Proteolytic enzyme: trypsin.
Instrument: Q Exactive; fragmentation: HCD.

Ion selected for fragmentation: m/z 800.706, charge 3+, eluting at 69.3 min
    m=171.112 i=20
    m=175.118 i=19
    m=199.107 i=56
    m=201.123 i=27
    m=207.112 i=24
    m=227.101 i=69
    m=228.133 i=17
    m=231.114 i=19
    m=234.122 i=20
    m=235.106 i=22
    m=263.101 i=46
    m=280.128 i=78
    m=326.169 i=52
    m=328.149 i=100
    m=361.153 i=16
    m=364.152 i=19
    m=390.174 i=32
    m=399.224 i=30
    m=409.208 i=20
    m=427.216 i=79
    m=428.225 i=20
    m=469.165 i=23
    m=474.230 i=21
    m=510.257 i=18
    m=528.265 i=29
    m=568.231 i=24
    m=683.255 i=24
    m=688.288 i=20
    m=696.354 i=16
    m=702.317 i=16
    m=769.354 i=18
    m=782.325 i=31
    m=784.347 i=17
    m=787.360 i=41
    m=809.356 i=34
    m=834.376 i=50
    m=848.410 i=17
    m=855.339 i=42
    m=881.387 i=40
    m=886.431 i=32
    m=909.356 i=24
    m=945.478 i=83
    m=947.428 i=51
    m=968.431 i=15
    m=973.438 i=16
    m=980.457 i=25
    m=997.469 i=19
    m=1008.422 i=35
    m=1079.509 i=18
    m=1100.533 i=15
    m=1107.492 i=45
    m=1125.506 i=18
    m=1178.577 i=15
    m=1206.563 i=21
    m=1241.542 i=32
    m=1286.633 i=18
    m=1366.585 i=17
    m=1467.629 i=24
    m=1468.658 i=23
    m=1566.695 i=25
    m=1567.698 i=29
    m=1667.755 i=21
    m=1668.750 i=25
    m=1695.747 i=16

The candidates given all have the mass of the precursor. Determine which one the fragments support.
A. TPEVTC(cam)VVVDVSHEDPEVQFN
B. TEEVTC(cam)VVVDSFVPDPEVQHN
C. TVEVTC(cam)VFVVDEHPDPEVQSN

Which one? A, TPEVTC(cam)VVVDVSHEDPEVQFN.

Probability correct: 99%
Peaks accounted for: 280.128 [y2]; 199.107 [b2]; 328.149 [b3]; 427.216 [b4]; 528.265 [b5]; 688.288 [b6]; 787.360 [b7]; 886.431 [b8]; 1100.533 [b10]; 1286.633 [b12]; 1667.755 [b15]; 834.376 [b15++]; 947.428 [b17++]; 263.101 [y2-NH3]; 390.174 [y3-H2O]; 409.208 [b4-H2O]; 510.257 [b5-H2O]; 769.354 [b7-H2O]; 1125.506 [b20-H2O++]; 171.112 [a2]; 399.224 [a4]; 326.169 [internal-PEV]; 361.153 [internal-VTC(cam)]; 469.165 [internal-SHED]; 1668.750 [b15 iso1]